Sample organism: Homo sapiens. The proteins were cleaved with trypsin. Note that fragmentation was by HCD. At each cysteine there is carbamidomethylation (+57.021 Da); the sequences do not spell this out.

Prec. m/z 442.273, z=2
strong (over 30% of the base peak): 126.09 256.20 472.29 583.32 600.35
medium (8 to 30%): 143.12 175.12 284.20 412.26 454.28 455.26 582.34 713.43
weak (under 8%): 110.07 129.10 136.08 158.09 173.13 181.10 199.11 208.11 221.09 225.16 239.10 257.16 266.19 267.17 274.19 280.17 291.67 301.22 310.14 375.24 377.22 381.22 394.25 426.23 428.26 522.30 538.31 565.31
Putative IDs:
  [+42.0106]-KLQPTVR | 99%
Chemical formula: C39H70N12O11
Explained intensity: 81%
Backbone bonds with an ion: 6 of 6
Measured neutral mass: 882.531 Da
Order taken from the database: none
Peak assignments: 256.20 is a2, 472.29 is y4, 600.35 is y5, 583.32 is y5-NH3, 284.20 is b2, 713.43 is y6, 582.34 is y5-H2O, 175.12 is y1, 412.26 is b3, 143.12 is a1, 455.26 is y4-NH3, 454.28 is y4-H2O, 291.67 is y5-H2O²⁺, 375.24 is y3, 266.19 is b2-H2O, 274.19 is y2, 394.25 is b3-H2O, 267.17 is b2-NH3, 158.09 is y1-NH3, 181.10 is PT-H2O internal, 257.16 is y2-NH3, 199.11 is PT internal, 426.23 is QPTV internal